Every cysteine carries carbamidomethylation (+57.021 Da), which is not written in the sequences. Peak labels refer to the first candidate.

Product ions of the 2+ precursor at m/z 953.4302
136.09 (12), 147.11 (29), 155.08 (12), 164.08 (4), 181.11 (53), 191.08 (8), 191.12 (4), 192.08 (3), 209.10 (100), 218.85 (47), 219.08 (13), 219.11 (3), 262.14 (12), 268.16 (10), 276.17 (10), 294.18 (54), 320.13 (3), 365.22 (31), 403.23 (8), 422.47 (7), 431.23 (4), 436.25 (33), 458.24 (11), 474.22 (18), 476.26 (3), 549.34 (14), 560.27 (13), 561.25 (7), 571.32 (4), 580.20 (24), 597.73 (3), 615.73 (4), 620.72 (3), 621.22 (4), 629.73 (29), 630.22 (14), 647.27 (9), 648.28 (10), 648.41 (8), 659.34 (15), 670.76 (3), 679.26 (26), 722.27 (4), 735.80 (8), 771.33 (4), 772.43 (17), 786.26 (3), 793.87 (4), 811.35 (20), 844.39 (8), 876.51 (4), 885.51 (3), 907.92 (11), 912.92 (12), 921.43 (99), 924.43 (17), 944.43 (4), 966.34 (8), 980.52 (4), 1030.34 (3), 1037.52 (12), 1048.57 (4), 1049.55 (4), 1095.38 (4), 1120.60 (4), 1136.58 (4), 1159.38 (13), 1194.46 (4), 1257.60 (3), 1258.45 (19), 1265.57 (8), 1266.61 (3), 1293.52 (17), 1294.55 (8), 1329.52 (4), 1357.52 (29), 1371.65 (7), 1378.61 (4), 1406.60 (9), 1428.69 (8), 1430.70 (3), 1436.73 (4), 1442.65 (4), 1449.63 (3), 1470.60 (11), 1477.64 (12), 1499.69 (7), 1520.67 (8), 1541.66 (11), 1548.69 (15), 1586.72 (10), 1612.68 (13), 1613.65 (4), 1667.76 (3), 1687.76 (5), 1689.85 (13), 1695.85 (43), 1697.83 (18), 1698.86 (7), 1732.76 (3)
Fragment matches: y(1) at 147.11 | y(2) at 294.18 | y(3) at 365.22 | y(4) at 436.25 | y(5) at 549.34 | y(6) at 648.41 | y(8) at 876.51 | y(10) at 1120.60 | y(11) at 1257.60 | y(12) at 1371.65 | y(13) at 1442.65 | y(14) at 1499.69 | y(15) at 1586.72 | y(15) 2+ at 793.87 | y(16) at 1687.76 | y(16) 2+ at 844.39 | b(2) at 219.08 | b(3) at 320.13 | b(8) at 786.26 | b(10) at 1030.34 | b(11) at 1159.38 | b(12) at 1258.45 | b(13) at 1357.52 | b(14) at 1470.60 | b(15) at 1541.66 | b(16) at 1612.68 | y(2)-H2O at 276.17 | b(2)-CH4SO at 155.08 | b(8)-CH4SO at 722.27 | b(10)-CH4SO at 966.34 | b(11)-CH4SO at 1095.38 | b(13)-CH4SO at 1293.52 | b(14)-CH4SO at 1406.60 | b(15)-CH4SO at 1477.64 | a(2) at 191.08 | a(13) at 1329.52 | precursor-CH4SO 2+ at 921.43 | precursor-H2O 2+ at 944.43 | int IAAF at 403.23
Matches:
* M(ox)ATSGANDEDEVVIAAFK with a sodium ion in place of a proton (+21.982 Da); the site is not settled [0.90]

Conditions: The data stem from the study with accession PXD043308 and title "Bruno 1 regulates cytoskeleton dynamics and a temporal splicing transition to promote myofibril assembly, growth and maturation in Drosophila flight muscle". This one is from Drosophila melanogaster. Sample details: material: flight muscle. Digestion protease: trypsin. Note that the data were acquired on Q Exactive HF with HCD fragmentation.